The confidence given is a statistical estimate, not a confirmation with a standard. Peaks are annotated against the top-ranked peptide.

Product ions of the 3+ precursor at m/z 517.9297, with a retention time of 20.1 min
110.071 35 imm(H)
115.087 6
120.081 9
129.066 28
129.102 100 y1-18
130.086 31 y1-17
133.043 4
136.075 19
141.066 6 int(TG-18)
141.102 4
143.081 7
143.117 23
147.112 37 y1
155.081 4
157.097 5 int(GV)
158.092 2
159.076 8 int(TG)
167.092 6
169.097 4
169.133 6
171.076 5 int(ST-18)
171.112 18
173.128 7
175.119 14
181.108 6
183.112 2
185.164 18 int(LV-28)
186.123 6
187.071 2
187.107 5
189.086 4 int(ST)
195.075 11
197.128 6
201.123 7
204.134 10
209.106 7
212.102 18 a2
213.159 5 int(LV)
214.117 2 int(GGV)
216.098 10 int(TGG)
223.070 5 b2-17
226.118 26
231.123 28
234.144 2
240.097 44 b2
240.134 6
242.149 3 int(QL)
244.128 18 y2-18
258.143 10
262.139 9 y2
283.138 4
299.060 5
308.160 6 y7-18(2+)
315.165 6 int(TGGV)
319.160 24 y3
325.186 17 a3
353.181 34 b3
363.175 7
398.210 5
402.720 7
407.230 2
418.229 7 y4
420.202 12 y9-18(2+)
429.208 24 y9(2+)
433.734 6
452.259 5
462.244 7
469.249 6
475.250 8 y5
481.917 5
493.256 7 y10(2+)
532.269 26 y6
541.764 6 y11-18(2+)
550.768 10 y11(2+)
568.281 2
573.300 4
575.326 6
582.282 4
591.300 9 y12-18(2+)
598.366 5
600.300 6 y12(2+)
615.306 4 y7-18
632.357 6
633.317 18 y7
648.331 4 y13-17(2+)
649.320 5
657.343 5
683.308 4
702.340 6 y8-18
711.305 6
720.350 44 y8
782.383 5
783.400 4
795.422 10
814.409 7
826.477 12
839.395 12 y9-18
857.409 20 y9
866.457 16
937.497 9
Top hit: [Gln->pyro-Glu]-QQLVDKHSTGGVGDK
Conf.: 99%
Modified residues: cyclisation to pyroglutamate on the N-terminus
Chemical formula: C65H106N20O24
Error: -1.0 ppm
Share of listed intensity explained: 59%
Protein match: Thymidine phosphorylase (TYMP, P19971)
Order not fixed by the main ion series: Q1-Q2

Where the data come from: The analysed material came from Homo sapiens. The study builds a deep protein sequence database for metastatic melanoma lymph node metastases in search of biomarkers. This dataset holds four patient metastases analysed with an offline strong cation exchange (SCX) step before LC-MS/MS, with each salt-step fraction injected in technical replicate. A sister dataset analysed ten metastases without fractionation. Recorded for this sample: material: lymph node metastasis tissue; clinical group: metastatic melanoma; extract: tryptic peptides, SCX fractionated; method: nano-LC C18, Q Exactive top10 DDA; fraction: SCX fraction 100 mM KCl. Enzyme: trypsin. For these spectra the fragmentation method was HCD.